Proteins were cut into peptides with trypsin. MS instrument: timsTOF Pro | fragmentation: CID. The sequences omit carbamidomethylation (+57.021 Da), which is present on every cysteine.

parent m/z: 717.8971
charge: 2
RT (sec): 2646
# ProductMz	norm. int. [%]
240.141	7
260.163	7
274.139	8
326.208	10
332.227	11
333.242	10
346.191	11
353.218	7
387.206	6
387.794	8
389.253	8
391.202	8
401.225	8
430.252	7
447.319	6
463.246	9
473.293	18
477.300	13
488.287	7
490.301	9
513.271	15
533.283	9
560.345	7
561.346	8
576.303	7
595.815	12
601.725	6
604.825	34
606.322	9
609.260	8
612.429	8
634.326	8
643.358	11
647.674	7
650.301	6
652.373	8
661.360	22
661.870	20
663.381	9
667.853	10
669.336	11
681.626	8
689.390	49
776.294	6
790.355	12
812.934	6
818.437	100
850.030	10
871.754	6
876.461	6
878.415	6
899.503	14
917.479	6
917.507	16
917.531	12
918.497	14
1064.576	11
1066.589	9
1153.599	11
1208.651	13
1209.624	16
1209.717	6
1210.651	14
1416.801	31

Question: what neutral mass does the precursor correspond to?
Computed: 1433.780 Da. Method: (m/z − 1.00728) × 2.

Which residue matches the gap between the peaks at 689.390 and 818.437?
The two peaks differ by 129.047; this matches glutamate (E), residue mass 129.043.

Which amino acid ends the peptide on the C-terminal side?
K (lysine).

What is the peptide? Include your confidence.
- LLGSFVEEIDGKK: very high, 99%

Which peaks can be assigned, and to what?
332.23,y3
353.22,b4-H2O
391.20,int. GSFV
560.35,y5
576.30,y10²⁺
595.82,y11-H2O²⁺
604.83,y11²⁺
661.36,y12²⁺
689.39,y6
818.44,y7
899.50,y8-H2O
917.51,y8
1064.58,y9
1208.65,y11